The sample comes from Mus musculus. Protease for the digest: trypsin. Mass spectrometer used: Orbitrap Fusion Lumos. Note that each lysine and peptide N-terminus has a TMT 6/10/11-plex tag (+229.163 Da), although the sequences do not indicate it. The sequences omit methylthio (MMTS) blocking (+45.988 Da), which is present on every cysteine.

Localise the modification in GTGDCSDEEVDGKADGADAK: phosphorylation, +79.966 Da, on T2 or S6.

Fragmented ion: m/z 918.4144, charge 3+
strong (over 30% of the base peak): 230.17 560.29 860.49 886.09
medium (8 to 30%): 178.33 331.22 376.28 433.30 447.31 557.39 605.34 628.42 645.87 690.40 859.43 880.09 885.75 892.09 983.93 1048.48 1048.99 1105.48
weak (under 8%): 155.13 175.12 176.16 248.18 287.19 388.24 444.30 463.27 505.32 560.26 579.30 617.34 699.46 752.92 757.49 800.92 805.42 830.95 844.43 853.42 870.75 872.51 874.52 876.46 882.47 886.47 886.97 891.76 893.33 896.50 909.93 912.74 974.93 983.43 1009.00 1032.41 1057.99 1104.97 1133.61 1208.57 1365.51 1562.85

The observation of b2 at 388.24 and b4 at 560.29 is consistent with S6 and inconsistent with T2. The peptide is GTGDCS(+79.97)DEEVDGKADGADAK, with the modification on S6.

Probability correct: 0.99
Matched peaks:
230.17  cleaved tag
287.19  b1
376.28  y1
388.24  b2
447.31  y2
560.29  b4
645.87  y9^2+
690.40  y5
752.92  y11^2+
805.42  y6
859.43  y7-NH3
876.46  y7
885.75  precursor-H3PO4^3+
893.33  b7-H3PO4
912.74  precursor-NH3^3+
983.43  b15-H3PO4^2+
1032.41  b15^2+
1048.48  y16-H3PO4^2+
1048.99  y16-H3PO4^2+ M+1
1104.97  b18-H3PO4^2+
1105.48  b18-H3PO4^2+ M+1
1365.51  b11-H3PO4